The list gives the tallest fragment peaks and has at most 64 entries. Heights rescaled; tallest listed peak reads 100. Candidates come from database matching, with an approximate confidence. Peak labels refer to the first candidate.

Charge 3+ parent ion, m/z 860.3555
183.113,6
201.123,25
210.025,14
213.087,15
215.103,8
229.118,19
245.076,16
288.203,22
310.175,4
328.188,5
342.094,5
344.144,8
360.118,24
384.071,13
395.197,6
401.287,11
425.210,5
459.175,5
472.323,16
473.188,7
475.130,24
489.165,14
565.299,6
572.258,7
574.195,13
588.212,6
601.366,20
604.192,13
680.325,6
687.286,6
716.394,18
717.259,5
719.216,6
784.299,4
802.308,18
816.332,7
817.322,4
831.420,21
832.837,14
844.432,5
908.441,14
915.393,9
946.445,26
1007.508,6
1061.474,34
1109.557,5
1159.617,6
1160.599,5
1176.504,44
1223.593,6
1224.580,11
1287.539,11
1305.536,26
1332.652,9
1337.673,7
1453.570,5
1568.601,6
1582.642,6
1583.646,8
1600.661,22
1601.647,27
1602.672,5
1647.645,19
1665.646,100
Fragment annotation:
201.123: a2
213.087: int. PD
215.103: int. VD
229.118: b2
245.076: int. DE
288.203: y2
310.175: b3-18
328.188: b3
344.144: int. VDE
401.287: y3
459.175: int. VDED
472.323: y4
473.188: int. EDDI
475.130: int. DEDD
489.165: int. PDM[+15.9949]E
572.258: b5
601.366: y5
604.192: int. PDM[+15.9949]ED
687.286: b6
716.394: y6
719.216: int. PDM[+15.9949]EDD
784.299: y13^2
802.308: b7
831.420: y7
832.837: y14^2
915.393: b8
946.445: y8
1061.474: y9
1176.504: y10
1287.539: y11-18
1305.536: y11
1600.661: y14-64
1647.645: y14-17
Peptide matches:
1. EVVDEDDIPDM[+15.9949]EDDDDDEAIIR, probability 0.99
Chemical formula: C103H159N25O50S
Calculated mass: 2578.0388 Da
Mass error: +2.3 ppm

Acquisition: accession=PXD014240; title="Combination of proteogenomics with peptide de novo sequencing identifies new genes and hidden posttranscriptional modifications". Derived from Sordaria macrospora. Conditions of this sample: strain: R19027 (wild type); genotype: wild type; genome: PRJNA391581; material: mycelium; time: 7 days; medium: BMM liquid medium; method: trypsin digestion, pH 8. Proteins were proteolysed with trypsin.